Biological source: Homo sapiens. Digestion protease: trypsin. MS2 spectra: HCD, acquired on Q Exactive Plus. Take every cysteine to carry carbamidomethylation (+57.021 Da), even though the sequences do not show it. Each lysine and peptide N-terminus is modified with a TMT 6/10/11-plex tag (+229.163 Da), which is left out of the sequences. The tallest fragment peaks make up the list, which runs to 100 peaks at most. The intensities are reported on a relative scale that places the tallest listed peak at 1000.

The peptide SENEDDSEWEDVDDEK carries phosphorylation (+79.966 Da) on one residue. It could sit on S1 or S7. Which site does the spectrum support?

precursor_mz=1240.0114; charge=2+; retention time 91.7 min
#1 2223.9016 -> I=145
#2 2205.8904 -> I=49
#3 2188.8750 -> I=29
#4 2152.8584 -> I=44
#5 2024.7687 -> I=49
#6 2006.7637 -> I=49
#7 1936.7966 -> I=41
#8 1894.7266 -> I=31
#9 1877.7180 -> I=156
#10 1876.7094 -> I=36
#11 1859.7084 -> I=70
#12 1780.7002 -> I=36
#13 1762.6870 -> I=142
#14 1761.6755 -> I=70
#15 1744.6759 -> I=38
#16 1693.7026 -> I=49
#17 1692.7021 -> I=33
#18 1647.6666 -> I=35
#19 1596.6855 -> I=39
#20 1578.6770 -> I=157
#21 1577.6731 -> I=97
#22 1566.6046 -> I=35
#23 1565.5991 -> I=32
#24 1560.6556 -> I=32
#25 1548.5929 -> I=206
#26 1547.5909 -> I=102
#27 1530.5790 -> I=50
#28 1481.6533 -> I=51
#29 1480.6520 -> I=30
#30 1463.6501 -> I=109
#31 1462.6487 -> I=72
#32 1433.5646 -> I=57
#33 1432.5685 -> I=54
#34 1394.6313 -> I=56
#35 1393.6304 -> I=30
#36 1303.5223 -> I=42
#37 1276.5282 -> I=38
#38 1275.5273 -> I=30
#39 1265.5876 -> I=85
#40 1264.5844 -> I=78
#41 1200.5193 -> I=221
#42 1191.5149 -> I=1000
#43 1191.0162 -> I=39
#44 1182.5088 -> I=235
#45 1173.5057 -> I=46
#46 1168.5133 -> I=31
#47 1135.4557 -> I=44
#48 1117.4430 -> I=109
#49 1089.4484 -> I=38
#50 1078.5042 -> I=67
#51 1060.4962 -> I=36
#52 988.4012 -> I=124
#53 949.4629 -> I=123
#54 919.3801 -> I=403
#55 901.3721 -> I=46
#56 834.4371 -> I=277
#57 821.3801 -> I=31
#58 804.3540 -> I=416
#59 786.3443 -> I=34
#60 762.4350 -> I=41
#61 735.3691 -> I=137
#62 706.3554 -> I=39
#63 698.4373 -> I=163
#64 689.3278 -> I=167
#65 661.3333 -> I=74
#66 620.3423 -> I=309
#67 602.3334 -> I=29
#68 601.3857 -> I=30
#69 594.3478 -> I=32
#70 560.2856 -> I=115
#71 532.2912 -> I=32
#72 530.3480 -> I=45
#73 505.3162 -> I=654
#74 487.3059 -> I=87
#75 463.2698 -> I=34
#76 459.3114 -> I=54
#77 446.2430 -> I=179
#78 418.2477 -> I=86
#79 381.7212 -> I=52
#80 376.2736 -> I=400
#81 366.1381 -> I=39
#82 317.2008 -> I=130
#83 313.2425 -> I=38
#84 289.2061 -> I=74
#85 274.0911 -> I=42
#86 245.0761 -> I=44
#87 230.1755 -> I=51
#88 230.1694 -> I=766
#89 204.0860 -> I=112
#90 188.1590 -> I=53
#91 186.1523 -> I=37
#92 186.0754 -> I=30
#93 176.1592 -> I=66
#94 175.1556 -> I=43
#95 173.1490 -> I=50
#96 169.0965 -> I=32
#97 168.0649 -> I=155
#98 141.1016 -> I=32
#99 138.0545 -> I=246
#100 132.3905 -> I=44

Ion evidence (b2 at 446.2430, b5 at 804.3540 and b6 at 919.3801) fits S7, not S1. The site turns out to be S7: SENEDDS[+79.9663]EWEDVDDEK.

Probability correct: 99%
Fragment assignments: 230.1694 intact tag, 245.0761 internal ED, 289.2061 a1, 317.2008 b1, 376.2736 y1, 418.2477 a2, 446.2430 b2, 487.3059 y2-18, 505.3162 y2, 532.2912 a3, 560.2856 b3, 602.3334 y3-18, 620.3423 y3, 661.3333 a4, 689.3278 b4, 735.3691 y4, 786.3443 b5-18, 804.3540 b5, 834.4371 y5, 901.3721 b6-18, 919.3801 b6, 949.4629 y6, 988.4012 b7-98, 1060.4962 y7-18, 1078.5042 y7, 1117.4430 b8-98, 1191.0162 parent-98(2+), 1264.5844 y8, 1265.5876 y8 iso1, 1303.5223 b9-98, 1393.6304 y9, 1432.5685 b10-98, 1433.5646 b10-98 iso1, 1462.6487 y10-98, 1463.6501 y10-98 iso1, 1547.5909 b11-98, 1577.6731 y11-98, 1578.6770 y11-98 iso1, 1692.7021 y12-98, 1693.7026 y12-98 iso1, 1761.6755 b13-98, 1762.6870 b13-98 iso1, 1876.7094 b14-98